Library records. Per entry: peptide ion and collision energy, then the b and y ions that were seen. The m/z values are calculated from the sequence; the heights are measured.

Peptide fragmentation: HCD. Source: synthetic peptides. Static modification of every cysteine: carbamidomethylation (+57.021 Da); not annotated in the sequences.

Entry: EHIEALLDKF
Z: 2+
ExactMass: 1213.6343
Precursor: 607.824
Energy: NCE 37
# m/z  Rel. Int.  Ion
166.086  9  y1
267.109  100  b2
294.181  31  y2
380.193  45  b3
409.208  16  y3
509.235  16  b4
522.292  9  y4
525.285  2  b9^2
543.303  4  y9^2
580.273  39  b5
635.376  4  y5
693.357  27  b6
706.413  6  y6
806.441  3  b7
835.456  8  y7
921.468  3  b8
948.540  8  y8
//

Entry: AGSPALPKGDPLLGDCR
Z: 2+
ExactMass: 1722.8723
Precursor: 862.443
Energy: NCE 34
# m/z  Rel. Int.  Ion
175.119  11  y1
216.098  4  b3
313.151  8  b4
335.150  40  y2
384.188  25  b5
497.272  8  b6
507.198  8  y4
614.311  11  y11^2
620.282  3  y5
733.366  3  y6
754.898  6  y14^2
798.414  5  y15^2
830.419  100  y7
894.468  7  b10
1002.467  12  y9
1130.562  7  y10
1227.615  64  y11
1340.699  4  y12
//

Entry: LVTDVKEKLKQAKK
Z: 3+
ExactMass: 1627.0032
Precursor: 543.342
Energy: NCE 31
# m/z  Rel. Int.  Ion
147.113  11  y1
213.160  19  b2
275.208  2  y2
314.207  1  b3
346.245  2  y3
429.234  2  b4
474.303  3  y4
550.861  5  y9^2
600.395  15  y10^2
602.398  2  y5
657.909  11  y11^2
677.409  2  b12^2
708.433  100  y12^2
741.456  4  b13^2
757.967  17  y13^2
843.577  2  y7
972.620  2  y8
1100.715  1  y9
//

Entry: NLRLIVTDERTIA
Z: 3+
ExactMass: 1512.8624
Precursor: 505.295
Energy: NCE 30
# m/z  Rel. Int.  Ion
192.621  2  b3^2
203.139  3  y2
228.134  3  b2
249.163  6  b4^2
305.705  7  b5^2
355.240  3  b6^2
384.235  10  b3
403.206  5  y7^2
405.763  4  b7^2
460.288  11  y4
497.319  36  b4
589.330  44  y5
605.849  7  b10^2
610.404  100  b5
643.875  9  y11^2
656.373  26  b11^2
700.417  3  y12^2
704.357  49  y6
709.472  40  b6
712.915  14  b12^2
805.405  86  y7
810.520  2  b7
904.473  18  y8
925.547  5  b8
//

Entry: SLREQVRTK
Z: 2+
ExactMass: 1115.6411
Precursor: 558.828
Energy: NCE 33
# m/z  Rel. Int.  Ion
147.113  38  y1
201.123  28  b2
248.160  32  y2
357.224  30  b3
404.262  17  y3
435.251  100  b7^2
458.770  19  y7^2
485.775  47  b8^2
486.267  49  b4
503.330  19  y4
614.326  32  b5
631.389  36  y5
713.394  34  b6
760.431  83  y6
//

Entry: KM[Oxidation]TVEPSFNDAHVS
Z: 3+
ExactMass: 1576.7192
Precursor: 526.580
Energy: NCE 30
# m/z  Rel. Int.  Ion
106.050  7  y1
205.118  6  y2
207.111  2  y4^2
276.138  6  b2
303.152  6  b5^2
321.646  2  y6^2
342.177  20  y3
351.678  7  b6^2
377.185  5  b3
395.180  15  y7^2
413.214  18  y4
476.254  32  b4
487.222  46  y9^2
528.241  25  y5
605.296  100  b5
642.284  58  y6
702.349  1  b6
789.381  62  b7
876.385  17  y8
936.450  4  b8
973.437  9  y9
//

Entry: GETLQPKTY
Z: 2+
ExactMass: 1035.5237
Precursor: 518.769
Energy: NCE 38
# m/z  Rel. Int.  Ion
182.081  29  y1
187.071  78  b2
283.129  25  y2
288.119  51  b3
401.203  5  b4
411.224  27  y3
490.258  20  y8^2
508.277  100  y4
636.335  8  y5
749.419  5  y6
850.467  6  y7
855.457  2  b8
//

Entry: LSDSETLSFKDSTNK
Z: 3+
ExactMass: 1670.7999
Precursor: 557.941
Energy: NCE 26
# m/z  Rel. Int.  Ion
147.113  3  y1
201.123  14  b2
316.150  1  b3
449.235  4  y4
463.733  1  y8^2
520.275  1  y9^2
564.262  3  y5
570.798  7  y10^2
635.320  8  y11^2
678.836  21  y12^2
692.357  1  y6
736.349  76  y13^2
779.865  100  y14^2
839.426  4  y7
926.458  10  y8
1039.542  3  y9
1140.589  2  y10
//

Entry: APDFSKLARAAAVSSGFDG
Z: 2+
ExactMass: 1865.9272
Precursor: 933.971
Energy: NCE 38
# m/z  Rel. Int.  Ion
169.097  33  b2
191.066  35  y2
284.124  100  b3
338.135  16  y3
431.193  15  b4
493.775  12  b9^2
518.225  12  b5
529.293  16  b10^2
564.812  39  b11^2
600.330  31  b12^2
646.320  12  b6
649.864  11  b13^2
759.404  12  b7
830.441  14  b8
986.542  17  b9
1037.501  14  y11
1057.579  11  b10
1108.538  31  y12
1128.616  20  b11
1199.653  41  b12
1221.622  40  y13
1298.722  17  b13
1349.717  19  y14
1436.749  33  y15
1529.807  12  b16
1698.845  12  y17
//

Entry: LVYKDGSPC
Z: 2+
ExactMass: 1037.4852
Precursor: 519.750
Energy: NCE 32
# m/z  Rel. Int.  Ion
179.048  24  y1
213.160  24  b2
276.101  100  y2
363.133  6  y3
376.223  2  b3
535.182  3  y5
619.345  2  b5
663.277  14  y6
676.366  1  b6
763.398  12  b7
826.340  57  y7
925.408  8  y8
//